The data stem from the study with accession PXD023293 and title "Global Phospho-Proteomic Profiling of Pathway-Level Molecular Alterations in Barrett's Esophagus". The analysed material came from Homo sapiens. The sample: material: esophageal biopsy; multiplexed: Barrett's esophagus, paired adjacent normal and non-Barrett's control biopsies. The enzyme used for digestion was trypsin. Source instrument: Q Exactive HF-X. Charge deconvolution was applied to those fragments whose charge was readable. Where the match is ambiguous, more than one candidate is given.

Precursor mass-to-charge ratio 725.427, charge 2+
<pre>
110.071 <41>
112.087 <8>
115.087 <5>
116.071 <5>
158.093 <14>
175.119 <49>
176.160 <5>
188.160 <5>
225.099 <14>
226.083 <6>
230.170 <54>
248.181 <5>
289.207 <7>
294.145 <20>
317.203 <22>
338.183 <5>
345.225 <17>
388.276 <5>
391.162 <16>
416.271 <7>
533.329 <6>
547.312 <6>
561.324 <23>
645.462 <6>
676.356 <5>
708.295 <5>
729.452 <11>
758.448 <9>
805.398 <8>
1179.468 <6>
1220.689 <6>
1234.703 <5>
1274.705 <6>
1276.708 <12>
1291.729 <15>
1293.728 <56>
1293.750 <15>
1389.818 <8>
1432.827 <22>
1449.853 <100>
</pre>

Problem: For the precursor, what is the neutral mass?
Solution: The neutral mass is 1448.839 Da, from (m/z − 1.00728) × 2.

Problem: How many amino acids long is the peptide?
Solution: A total of 8 residues.

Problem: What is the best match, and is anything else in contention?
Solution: [+229.1629]-SVMEELK[+229.1629]R
Confidence: firm
Next best: nothing close

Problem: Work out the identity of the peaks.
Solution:
175.119 → y1
645.462 → y3
317.203 → b1
416.271 → b2
547.312 → b3
676.356 → b4
805.398 → b5
158.093 → y1-NH3
289.207 → a1
388.276 → a2
1449.853 → precursor
112.087 → imm. R-NH3
230.170 → cleaved tag